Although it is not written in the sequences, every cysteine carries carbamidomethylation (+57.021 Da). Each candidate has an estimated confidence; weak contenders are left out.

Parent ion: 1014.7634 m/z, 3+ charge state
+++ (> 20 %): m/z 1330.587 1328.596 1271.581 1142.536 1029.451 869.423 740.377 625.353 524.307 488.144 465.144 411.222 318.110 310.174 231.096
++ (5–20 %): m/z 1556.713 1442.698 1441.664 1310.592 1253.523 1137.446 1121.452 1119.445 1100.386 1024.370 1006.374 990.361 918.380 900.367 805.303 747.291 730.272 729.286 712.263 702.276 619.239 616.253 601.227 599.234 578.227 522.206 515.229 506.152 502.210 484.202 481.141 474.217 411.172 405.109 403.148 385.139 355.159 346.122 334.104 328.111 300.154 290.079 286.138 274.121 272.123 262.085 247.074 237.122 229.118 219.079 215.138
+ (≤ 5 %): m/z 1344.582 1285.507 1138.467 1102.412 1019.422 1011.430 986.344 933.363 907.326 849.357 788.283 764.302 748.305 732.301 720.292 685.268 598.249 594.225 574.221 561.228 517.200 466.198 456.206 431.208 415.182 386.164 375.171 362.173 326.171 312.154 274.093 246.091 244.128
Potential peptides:
- TEDGVNMCTLM[Oxidation]AM[Oxidation]DLGELCEDTITYK [toss-up]
- TEDGVNMCTLM[Oxidation]AM[Oxidation]DLGELCEDTLTYK [toss-up]
The sequence fits with Ile and with Leu.
Measured neutral mass: 3041.268 Da
Annotation for the leading candidate:
215.138: internal-TL
219.079: internal-M[Oxidation]A
229.118: internal-DL
231.096: b2
246.091: internal-NM
262.085: internal-CT
272.123: internal-DGV
274.121: internal-LC
286.138: internal-DLG
290.079: internal-CE
300.154: internal-LGE
310.174: y2
328.111: b3-H2O
334.104: internal-AM[Oxidation]D
346.122: b3
362.173: internal-TLM[Oxidation]
375.171: internal-CTL
385.139: b4-H2O
386.164: internal-DGVN
403.148: b4
405.109: internal-CED
411.222: y3
415.182: internal-DLGE
431.208: internal-DTIT
474.217: a5
481.141: internal-M[Oxidation]AM[Oxidation]D
484.202: b5-H2O
502.210: b5
506.152: internal-CEDT
515.229: y8(2+)
522.206: internal-CTLM[Oxidation]
524.307: y4
598.249: b6-H2O
599.234: b6-NH3
616.253: b6
625.353: y5
729.286: b7-H2O
730.272: b7-NH3
740.377: y6
747.291: b7
869.423: y7
907.326: b8
990.361: b9-H2O
1011.430: y8-H2O
1029.451: y8
1121.452: b10
1142.536: y9
1271.581: y10
1310.592: y11-H2O
1328.596: y11
1441.664: y12
1556.713: y13

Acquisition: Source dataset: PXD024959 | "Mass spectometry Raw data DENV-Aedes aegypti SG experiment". Species listed for the study: Aedes aegypti and Dengue virus. The enzyme used for digestion was trypsin.